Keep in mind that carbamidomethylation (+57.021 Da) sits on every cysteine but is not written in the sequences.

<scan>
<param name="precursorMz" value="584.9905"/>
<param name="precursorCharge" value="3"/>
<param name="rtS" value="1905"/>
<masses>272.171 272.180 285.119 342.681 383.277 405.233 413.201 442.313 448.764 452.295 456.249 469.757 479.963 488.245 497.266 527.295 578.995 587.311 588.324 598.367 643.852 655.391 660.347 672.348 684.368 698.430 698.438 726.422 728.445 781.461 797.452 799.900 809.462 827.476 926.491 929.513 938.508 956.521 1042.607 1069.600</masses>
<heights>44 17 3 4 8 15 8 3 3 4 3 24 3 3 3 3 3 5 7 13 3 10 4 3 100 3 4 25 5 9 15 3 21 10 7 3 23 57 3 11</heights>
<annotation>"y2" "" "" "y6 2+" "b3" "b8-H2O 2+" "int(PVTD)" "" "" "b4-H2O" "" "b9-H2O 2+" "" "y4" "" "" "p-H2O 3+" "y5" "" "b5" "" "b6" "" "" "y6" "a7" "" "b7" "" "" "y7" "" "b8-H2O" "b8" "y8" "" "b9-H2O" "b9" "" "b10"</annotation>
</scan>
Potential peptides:
#1 RLLSQGATELPVTDPR, 99%
PTMs: none
Chemical formula: C75H129N23O25
Calculated monoisotopic mass: 1751.9530 Da
Precursor mass error: -1.9 ppm
Bonds covered: 10 of 15
Protein match: UDP-N-acetylglucosamine 4,6-dehydratase (CCNA_00233, A0A0H3C4S3)
Protein positions: 197-212
Neutral mass: 1751.950 Da

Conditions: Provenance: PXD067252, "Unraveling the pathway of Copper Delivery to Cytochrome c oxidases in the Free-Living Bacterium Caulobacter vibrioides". Source organism: Caulobacter vibrioides NA1000. Experimental condition: strain: NA1000; material: whole cells. Protease: trypsin. Note that the instrument was timsTOF Pro.